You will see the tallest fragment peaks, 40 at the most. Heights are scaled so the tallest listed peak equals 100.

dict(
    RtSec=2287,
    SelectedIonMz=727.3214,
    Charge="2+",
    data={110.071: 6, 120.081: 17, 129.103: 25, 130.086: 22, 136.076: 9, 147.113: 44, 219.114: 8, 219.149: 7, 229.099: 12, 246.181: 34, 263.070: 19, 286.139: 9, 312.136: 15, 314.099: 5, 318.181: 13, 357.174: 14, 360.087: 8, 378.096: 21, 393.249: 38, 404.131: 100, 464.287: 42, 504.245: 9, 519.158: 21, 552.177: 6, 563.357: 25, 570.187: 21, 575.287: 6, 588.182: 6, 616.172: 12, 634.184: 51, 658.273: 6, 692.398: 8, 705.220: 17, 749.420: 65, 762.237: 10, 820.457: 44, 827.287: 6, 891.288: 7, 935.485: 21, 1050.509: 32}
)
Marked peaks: {"y1 +K": 147.113, "y2 +V": 246.181, "y3 +F": 393.249, "y4 +A": 464.287, "y5 +V": 563.357, "y6 +E": 692.398, "y7 +G": 749.420, "y8 +A": 820.457, "y9 +D": 935.485, "y10 +D": 1050.509, "b3 +C[Pyro-carbamidomethyl]LM[Oxidation]": 404.131, "b4 +D": 519.158, "b5 +D": 634.184, "b6 +A": 705.220, "b7 +G": 762.237, "b8 +E": 891.288, "y1-18": 129.103, "y1-17": 130.086, "b5-64": 570.187, "b5-18": 616.172, "b8-64": 827.287, "a2": 229.099, "int. AF": 219.114, "int. M[Oxidation]D": 263.070, "int. GEV": 286.139, "int. VAF": 318.181, "int. AGEV": 357.174, "int. M[Oxidation]DD": 378.096, "imm(F)": 120.081}
Potential peptides:
1. C[Pyro-carbamidomethyl]LM[Oxidation]DDAGEVAFVK (confidence 0.75)

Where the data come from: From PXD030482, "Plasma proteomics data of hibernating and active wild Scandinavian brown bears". Source organism: Ursus arctos arctos. Recorded for this sample: material: blood plasma (EDTA); extract: 50K MWCO filter permeate. Protein digestion was performed with trypsin. Instrument: Q Exactive HF; fragmentation: HCD.